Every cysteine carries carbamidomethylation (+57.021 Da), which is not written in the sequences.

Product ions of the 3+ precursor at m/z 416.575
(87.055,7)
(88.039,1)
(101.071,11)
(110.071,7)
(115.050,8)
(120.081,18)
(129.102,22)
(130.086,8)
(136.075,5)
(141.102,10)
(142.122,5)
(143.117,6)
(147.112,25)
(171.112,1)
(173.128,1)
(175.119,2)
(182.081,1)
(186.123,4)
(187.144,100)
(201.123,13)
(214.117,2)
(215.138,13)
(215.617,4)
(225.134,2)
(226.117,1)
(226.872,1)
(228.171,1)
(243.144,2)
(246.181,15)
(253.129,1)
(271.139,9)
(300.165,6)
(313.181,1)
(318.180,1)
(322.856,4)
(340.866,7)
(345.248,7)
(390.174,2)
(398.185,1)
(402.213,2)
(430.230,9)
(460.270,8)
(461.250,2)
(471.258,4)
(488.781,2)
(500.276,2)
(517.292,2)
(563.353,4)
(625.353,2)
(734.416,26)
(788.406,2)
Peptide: TLGK(+114.04)GNFAVVK (fair, 65%); else TIGK(+114.04)GNFAVVK (speculative, 30%)
Mass alone cannot separate the I and L versions.
Matched peaks (top candidate): 147.112 (y1 +K), 246.181 (y2 +V), 345.248 (y3 +V), 173.128 (y3 2+), 563.353 (y5 +FA), 734.416 (y7 +GN), 488.781 (y8 2+ +K(+114.04)), 517.292 (y9 2+ +G), 215.138 (b2 +TL), 129.102 (y1-H2O), 130.086 (y1-NH3), 228.171 (y2-H2O), 187.144 (a2), 143.117 (internal-LG-CO), 171.112 (internal-LG), 300.165 (internal-GK(+114.04)), 318.180 (internal-FAV), 390.174 (internal-GNFA), 87.055 (Imm-N), 120.081 (Imm-F)

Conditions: The material is from Mus musculus. Conditions of this sample: material: macrophages; treatment: vehicle (PBS); extract: K-ε-GG ubiquitin remnant peptide enrichment. Cleavage enzyme: trypsin. The instrument was Q Exactive, and the fragmentation method was HCD.